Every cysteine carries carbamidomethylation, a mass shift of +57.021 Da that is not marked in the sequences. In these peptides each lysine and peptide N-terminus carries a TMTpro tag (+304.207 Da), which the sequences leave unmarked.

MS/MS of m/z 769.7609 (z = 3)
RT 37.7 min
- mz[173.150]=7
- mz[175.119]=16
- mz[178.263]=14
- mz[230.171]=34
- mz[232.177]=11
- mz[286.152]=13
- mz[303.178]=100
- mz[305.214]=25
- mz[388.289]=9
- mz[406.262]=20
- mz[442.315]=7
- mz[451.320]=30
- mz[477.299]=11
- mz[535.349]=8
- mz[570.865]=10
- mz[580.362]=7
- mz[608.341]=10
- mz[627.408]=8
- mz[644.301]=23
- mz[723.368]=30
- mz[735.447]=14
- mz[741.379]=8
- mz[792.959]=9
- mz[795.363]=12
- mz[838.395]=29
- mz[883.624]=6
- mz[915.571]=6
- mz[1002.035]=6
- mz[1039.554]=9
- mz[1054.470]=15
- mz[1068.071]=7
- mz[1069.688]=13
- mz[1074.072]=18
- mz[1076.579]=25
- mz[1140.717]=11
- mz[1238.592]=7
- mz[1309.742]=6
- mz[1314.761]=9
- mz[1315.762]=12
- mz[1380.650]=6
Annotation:
451.320	y1
883.624	y2
442.315	y2^2+
1069.688	y4
535.349	y4^2+
1140.717	y5
570.865	y5^2+
627.408	y6^2+
735.447	y8^2+
792.959	y9^2+
406.262	b1
477.299	b2
608.341	b3
723.368	b4
838.395	b5
1054.470	b7
1238.592	b9
305.214	intact tag
Likeliest peptide: TAMDN[Deamidated]SEIAGEKK (confident)
Mods: deamidation on N5; Theoretical neutral mass: 2306.2609 Da; Error: -0.0 ppm; Intensity explained: 43%; Bond coverage: 10 of 12; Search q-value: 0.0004; Measured neutral mass: 2306.261 Da; Order not shown by the fragments: S6-E7, G10-E11

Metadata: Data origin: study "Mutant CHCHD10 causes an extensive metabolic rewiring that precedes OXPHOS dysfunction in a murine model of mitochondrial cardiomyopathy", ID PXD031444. The biological material was derived from Mus musculus. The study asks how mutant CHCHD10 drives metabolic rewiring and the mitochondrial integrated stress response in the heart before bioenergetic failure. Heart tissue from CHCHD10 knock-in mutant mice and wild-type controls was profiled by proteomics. Conditions of this sample: material: heart. Proteins were subjected to digestion with trypsin. The spectra come from Orbitrap Fusion Lumos, and fragmentation was by HCD.